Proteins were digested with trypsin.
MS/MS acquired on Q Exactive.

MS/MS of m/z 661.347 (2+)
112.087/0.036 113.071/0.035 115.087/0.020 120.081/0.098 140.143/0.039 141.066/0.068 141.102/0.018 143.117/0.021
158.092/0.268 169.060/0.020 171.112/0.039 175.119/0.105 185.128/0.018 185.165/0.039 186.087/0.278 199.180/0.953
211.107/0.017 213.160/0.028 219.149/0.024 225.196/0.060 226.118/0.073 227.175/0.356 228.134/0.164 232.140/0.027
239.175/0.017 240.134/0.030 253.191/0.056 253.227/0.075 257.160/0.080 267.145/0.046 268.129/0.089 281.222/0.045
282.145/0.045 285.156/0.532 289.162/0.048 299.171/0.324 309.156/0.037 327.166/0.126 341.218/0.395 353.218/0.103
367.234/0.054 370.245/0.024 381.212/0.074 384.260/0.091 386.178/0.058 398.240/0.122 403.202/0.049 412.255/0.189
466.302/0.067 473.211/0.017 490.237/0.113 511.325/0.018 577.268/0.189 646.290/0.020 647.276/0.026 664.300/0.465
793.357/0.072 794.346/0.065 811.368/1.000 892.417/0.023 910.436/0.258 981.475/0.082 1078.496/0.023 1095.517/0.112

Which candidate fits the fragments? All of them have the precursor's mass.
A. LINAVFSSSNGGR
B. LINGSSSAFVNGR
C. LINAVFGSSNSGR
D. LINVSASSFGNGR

Selected: A, LINAVFSSSNGGR. b and y ions matched to peaks: 15 for A, 7 for B, 11 for C and 7 for D.

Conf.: near certain, 99%
Fragment annotation: {"immonium R-NH3": 112.087, "immonium F": 120.081, "internal-AV-CO": 143.117, "y1-NH3": 158.092, "internal-AV": 171.112, "y1": 175.119, "internal-NA": 186.087, "a2": 199.180, "b2": 227.175, "internal-IN": 228.134, "y2": 232.140, "internal-NAV": 285.156, "y3": 289.162, "internal-INA": 299.171, "b3": 341.218, "a4": 384.260, "y4-NH3": 386.178, "internal-INAV": 398.240, "y4": 403.202, "b4": 412.255, "y5-NH3": 473.211, "y5": 490.237, "b5": 511.325, "y6": 577.268, "y7-H2O": 646.290, "y7-NH3": 647.276, "y7": 664.300, "y8-H2O": 793.357, "y8-NH3": 794.346, "y8": 811.368, "y9": 910.436, "y10": 981.475, "y11-NH3": 1078.496, "y11": 1095.517}